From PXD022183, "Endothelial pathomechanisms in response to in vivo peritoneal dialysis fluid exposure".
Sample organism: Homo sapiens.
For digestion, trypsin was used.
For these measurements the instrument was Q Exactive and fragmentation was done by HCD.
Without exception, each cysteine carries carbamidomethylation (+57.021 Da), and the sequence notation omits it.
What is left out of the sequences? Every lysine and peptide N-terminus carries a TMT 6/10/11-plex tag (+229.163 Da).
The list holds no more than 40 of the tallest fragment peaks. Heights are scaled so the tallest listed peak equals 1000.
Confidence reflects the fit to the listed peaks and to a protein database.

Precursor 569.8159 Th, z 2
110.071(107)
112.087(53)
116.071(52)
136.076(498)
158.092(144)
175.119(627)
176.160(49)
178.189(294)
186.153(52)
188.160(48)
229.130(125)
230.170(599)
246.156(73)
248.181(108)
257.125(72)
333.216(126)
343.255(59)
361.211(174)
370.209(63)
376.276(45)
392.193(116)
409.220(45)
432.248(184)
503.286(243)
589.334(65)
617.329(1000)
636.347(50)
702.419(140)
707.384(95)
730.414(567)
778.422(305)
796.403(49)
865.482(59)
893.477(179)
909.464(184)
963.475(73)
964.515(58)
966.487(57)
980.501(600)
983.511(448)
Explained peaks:
175.119: y(1)
246.156: y(2)
409.220: y(3)
636.347: y(5)
707.384: y(6)
778.422: y(7)
361.211: b(1)
432.248: b(2)
503.286: b(3)
617.329: b(4)
730.414: b(5)
893.477: b(6)
964.515: b(7)
158.092: y(1)-NH3
229.130: y(2)-NH3
392.193: y(3)-NH3
333.216: a(1)
589.334: a(4)
702.419: a(5)
865.482: a(6)
257.125: int(AAN)
370.209: int(AANL)
112.087: immonium R-NH3
136.076: immonium Y
230.170: intact tag
Possible identities:
- MAANLYAR (confidence 99%)
PTMs: only the fixed ones
Mass error: +0.4 ppm
Intensity explained: 72%
Bonds covered: 7 of 7
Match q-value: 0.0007
Protein: Coatomer subunit beta (COPB1, P53618)
Taxon: Homo sapiens
Observed mass: 1137.617 Da
Peptide ends: one end was not made by the enzyme
Residues whose order the peaks leave open: none